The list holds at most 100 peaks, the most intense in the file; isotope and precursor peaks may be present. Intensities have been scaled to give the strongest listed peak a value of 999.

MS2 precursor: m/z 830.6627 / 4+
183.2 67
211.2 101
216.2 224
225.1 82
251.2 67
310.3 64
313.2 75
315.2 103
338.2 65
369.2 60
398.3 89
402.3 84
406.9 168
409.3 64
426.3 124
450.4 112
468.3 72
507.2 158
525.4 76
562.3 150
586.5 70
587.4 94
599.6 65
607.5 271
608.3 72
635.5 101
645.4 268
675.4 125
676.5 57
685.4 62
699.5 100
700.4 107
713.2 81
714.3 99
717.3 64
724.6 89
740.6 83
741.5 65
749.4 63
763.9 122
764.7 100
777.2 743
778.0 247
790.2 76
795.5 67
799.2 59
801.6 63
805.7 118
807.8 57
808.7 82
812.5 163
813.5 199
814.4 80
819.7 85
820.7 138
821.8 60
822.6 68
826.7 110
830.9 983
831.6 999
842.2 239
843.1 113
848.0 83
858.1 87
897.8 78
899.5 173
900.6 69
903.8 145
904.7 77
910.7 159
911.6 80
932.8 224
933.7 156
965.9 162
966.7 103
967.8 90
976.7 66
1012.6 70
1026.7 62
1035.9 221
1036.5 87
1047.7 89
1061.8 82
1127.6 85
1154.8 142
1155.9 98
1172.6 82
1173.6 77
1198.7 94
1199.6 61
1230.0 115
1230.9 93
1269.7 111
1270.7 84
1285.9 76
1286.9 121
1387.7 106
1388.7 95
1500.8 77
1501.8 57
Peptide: TNPLVSHLSC[Carbamidomethyl]YDIHGVTGVAADLSHIC[Carbamidomethyl]SPAK
Conf.: 99%
Formula: C143H227N41O46S2
Precursor mass error: +2.8 ppm
Bond coverage: 22 of 30
Protein match: Malate dehydrogenase (Tb10.70.5110, Q38BY9)
Taxon: Trypanosoma brucei
Order taken from the database: T1-N2, S6-H7, S9-D12, T17-G18, P29-K31
Identified fragments: 607.5 -> y18 3+, 645.4 -> y19 3+, 842.2 -> y17 2+, 932.8 -> y26 3+, 216.2 -> b2, 813.5 -> y16 2+, 899.5 -> y8, 406.9 -> y7 2+, 812.5 -> y7, 910.7 -> y18 2+, 562.3 -> y5, 1154.8 -> b22 2+, 675.4 -> y6, 426.3 -> b4, 763.9 -> y15 2+, 1230.0 -> y23 2+, 450.4 -> y8 2+, 1269.7 -> y12, 1387.7 -> b12, 315.2 -> y3, 635.5 -> y12 2+, 1388.7 -> b12 iso1, 1198.7 -> y11, 398.3 -> a4, 1127.6 -> y10, 819.7 -> b14 2+, 1270.7 -> y12 iso1, 402.3 -> y4, 848.0 -> b15 2+, 1061.8 -> b20 2+, 1500.8 -> b13, 525.4 -> b5, 313.2 -> b3, 1012.6 -> y9, 900.6 -> y8 iso1, 976.7 -> b18 2+, 409.3 -> b4-NH3, 749.4 -> b7, 1199.6 -> y11 iso1, 676.5 -> y6 iso1, 1501.8 -> b13 iso1, 807.8 -> b23 3+

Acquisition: Taxon: Trypanosoma brucei. Experimental condition: strain: procyclic form 29-13; material: mitochondrial extract; extract: streptavidin pulldown of biotinylated proteins; genotype: RESC6-TurboID, RESC14 RNAi. The digest was prepared with trypsin. Note that the data were acquired on Orbitrap Fusion Lumos with HCD fragmentation. Fragment masses are of low resolution, good to about 0.5 m/z.